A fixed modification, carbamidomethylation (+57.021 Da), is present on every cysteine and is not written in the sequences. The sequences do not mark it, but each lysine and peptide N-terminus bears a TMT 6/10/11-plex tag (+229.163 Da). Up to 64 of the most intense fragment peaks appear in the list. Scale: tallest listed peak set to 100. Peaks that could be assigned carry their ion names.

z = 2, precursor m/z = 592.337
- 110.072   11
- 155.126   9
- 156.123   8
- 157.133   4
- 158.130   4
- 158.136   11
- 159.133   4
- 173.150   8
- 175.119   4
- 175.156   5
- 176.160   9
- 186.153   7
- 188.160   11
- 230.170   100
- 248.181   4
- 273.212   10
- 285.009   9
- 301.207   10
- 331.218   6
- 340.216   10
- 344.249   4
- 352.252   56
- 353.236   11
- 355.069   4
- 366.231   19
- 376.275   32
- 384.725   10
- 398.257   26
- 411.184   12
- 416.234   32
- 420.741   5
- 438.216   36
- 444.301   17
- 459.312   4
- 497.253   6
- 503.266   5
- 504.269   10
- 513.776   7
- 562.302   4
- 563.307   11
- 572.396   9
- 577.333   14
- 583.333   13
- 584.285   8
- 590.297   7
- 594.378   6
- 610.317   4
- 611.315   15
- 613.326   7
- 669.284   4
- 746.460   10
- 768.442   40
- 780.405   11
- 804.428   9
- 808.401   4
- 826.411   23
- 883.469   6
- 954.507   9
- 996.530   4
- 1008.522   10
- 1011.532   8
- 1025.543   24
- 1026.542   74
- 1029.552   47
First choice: no reliable match

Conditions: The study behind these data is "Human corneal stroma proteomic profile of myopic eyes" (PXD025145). Derived from Homo sapiens. Experimental condition: run type: fraction series; material: corneal stroma tissue (surgical lenticule); clinical group: myopia; tmt channels: low myopia (3 pools) and high myopia (3 pools); fraction: fraction 5. The proteins were cleaved with trypsin. MS/MS on Q Exactive, fragmentation by HCD.